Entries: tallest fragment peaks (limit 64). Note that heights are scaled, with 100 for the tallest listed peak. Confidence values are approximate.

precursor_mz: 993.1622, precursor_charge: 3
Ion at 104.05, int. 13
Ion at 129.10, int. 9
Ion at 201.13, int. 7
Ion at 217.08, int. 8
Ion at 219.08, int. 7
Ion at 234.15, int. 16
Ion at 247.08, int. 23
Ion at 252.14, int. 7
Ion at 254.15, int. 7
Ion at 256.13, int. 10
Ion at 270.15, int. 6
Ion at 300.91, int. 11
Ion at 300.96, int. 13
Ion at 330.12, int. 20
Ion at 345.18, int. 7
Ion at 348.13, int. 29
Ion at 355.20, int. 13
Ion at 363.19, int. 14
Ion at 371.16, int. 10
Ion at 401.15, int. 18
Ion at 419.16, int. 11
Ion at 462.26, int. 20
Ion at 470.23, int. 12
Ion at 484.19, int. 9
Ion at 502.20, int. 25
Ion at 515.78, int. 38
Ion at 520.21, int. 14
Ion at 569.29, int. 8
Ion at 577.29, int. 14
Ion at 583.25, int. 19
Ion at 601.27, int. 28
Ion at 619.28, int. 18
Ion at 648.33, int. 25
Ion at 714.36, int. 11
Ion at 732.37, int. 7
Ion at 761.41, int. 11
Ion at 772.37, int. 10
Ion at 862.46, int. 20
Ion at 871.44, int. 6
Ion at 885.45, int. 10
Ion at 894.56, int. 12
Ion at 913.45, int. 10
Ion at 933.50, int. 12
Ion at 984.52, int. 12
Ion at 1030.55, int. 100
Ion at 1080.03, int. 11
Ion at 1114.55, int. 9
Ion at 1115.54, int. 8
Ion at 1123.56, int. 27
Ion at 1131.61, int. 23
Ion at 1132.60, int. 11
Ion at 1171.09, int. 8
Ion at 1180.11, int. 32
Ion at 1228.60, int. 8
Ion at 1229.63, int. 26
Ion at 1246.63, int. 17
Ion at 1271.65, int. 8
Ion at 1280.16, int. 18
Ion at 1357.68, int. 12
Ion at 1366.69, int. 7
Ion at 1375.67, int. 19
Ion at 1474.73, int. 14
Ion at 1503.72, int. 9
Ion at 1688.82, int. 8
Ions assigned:
* 104.05 = immonium M
* 129.10 = y1-H2O
* 201.13 = internal TV
* 217.08 = internal DT
* 219.08 = a2
* 234.15 = y2
* 247.08 = b2
* 252.14 = internal TPA-H2O
* 270.15 = internal TPA
* 330.12 = b3-H2O
* 345.18 = y3-H2O
* 348.13 = b3
* 363.19 = y3
* 401.15 = b4-H2O
* 419.16 = b4
* 462.26 = y4
* 502.20 = b5-H2O
* 515.78 = y10^2+
* 520.21 = b5
* 577.29 = y5
* 601.27 = b6-H2O
* 619.28 = b6
* 648.33 = y6
* 714.36 = b7-H2O
* 732.37 = b7
* 761.41 = y7
* 862.46 = y8
* 913.45 = y17^2+
* 933.50 = y9
* 1030.55 = y10
* 1080.03 = y20^2+
* 1114.55 = y21-H2O^2+
* 1123.56 = y21^2+
* 1131.61 = y11
* 1171.09 = y22-H2O^2+
* 1180.11 = y22^2+
* 1228.60 = y12-H2O
* 1229.63 = y23^2+
* 1246.63 = y12
* 1271.65 = y24-NH3^2+
* 1280.16 = y24^2+
* 1357.68 = y26-NH3^2+
* 1375.67 = y13
* 1474.73 = y14
* 1503.72 = b14
* 1688.82 = y16
Peptide candidates:
1. MDTATVISGYLHDVVEDTPATLADVESK [99%]
Formula: C128H205N31O48S
Cleavages seen: 22 of 27
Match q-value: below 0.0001
Protein: GTP diphosphokinase (KII88_00940, A0AB35FWK3)
Precursor neutral mass: 2976.465 Da
Order taken from the database: M1-D2, G9-L11, D13-V14, S27-K28

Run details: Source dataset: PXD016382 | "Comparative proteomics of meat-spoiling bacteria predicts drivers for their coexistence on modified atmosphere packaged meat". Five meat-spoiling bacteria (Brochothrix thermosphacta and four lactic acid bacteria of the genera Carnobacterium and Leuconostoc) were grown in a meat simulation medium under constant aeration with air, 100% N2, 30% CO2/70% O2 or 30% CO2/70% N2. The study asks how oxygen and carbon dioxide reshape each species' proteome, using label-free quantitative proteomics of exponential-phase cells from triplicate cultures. Recorded for this sample: material: bacterial cells; medium: meat simulation medium; time: exponential growth phase. The proteins underwent trypsin digestion. Peptides were fragmented with HCD and the spectra were recorded on Q Exactive HF-X.